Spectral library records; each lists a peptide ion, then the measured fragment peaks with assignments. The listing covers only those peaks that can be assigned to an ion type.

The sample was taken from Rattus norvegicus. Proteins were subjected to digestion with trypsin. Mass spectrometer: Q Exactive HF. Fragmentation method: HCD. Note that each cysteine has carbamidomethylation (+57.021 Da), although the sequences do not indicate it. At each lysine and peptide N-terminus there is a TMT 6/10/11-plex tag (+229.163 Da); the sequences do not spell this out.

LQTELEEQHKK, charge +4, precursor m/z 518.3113
101.07 (124) Imm-Q; 102.06 (422) Imm-E; 110.07 (628) Imm-H; 230.17 (677) cleaved tag; 343.25 (120) b1;
367.27 (203) y2++; 376.28 (999) y1; 435.80 (351) y3++; 471.32 (202) b2; 491.31 (118) y4-NH3++;
499.84 (161) y4++; 513.81 (162) p-H2O++++; 514.06 (122) p-NH3++++; 555.35 (96) y5-H2O++; 564.35 (299) y5++;
572.36 (192) b3; 619.86 (137) y6-H2O++; 628.87 (373) y6++; 685.42 (216) y7++; 701.41 (575) b4;
814.49 (143) b5; 943.53 (118) b6
Assignment confidence: almost certain